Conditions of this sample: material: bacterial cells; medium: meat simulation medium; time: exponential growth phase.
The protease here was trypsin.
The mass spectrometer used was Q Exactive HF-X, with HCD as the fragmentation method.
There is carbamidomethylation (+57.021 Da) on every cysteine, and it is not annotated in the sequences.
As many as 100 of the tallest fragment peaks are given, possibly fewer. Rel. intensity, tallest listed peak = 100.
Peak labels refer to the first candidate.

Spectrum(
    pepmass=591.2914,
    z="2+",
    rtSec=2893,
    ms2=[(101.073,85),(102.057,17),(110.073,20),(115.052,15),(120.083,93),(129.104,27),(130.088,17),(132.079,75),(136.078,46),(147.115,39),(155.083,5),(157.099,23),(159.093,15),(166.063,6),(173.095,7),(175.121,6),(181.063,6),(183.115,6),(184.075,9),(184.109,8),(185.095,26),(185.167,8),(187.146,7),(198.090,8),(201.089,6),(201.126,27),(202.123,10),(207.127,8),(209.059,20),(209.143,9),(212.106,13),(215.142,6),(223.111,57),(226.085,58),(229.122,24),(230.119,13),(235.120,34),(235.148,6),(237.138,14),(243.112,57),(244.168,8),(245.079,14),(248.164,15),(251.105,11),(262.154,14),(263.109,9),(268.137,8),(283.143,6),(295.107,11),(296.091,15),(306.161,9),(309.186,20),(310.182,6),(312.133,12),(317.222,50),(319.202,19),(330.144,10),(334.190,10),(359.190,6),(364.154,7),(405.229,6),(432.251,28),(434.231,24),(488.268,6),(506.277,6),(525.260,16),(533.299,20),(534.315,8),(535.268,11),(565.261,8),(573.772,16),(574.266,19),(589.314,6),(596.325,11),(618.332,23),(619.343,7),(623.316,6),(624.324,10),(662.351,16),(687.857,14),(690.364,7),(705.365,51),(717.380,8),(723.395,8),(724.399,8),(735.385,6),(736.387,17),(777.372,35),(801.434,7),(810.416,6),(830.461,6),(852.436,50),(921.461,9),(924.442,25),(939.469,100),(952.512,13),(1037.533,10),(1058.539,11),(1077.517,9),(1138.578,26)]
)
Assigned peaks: 101.073: immonium Q; 120.083: immonium F; 129.104: y1-H2O; 130.088: y1-NH3; 147.115: y1; 159.093: immonium W; 226.085: b2-NH3; 243.112: b2; 312.133: b3-H2O; 317.222: y3; 330.144: b3; 432.251: y4; 525.260: y9-H2O^2; 618.332: y5; 705.365: y6; 852.436: y7; 921.461: y8-H2O; 939.469: y8
Ranked matches:
1. NQSFSWDGLK | 99%
Modified residues: none; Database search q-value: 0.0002; Source protein: Antiholin-like murein hydrolase modulator LrgA (lrgA, A0AAW9K9T2); Protein positions: 122-131; Precursor neutral mass: 1180.568 Da